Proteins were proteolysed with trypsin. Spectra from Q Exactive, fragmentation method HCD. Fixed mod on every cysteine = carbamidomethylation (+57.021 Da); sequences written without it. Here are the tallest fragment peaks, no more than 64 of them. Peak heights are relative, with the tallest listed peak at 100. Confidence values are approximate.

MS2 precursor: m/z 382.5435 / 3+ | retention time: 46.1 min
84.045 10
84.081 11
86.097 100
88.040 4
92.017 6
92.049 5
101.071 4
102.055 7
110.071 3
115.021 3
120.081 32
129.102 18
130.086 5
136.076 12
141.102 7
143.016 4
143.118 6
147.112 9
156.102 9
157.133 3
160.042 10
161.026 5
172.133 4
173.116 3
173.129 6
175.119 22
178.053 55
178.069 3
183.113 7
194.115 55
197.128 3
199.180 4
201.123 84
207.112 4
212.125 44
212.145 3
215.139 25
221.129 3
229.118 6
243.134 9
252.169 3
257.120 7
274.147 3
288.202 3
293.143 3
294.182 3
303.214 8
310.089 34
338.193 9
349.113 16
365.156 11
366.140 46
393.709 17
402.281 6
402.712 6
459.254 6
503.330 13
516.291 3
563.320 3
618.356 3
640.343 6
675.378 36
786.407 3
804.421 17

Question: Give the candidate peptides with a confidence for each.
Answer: DILEGDTVKR
Assignment confidence: 0.99
Not ruled out: none in contention

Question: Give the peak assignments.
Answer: y1 175.119 | y2 303.214 | y3 402.281 | y4 503.330 | y4++ 252.169 | y5 618.356 | y6 675.378 | y6++ 338.193 | y7 804.421 | y7++ 402.712 | y8++ 459.254 | b2 229.118 | y7-H2O 786.407 | y7-H2O++ 393.709 | a1 88.040 | a2 201.123 | Imm-E-H2O 84.045 | Imm-K-NH3 84.081 | Imm-L/I 86.097 | Imm-E 102.055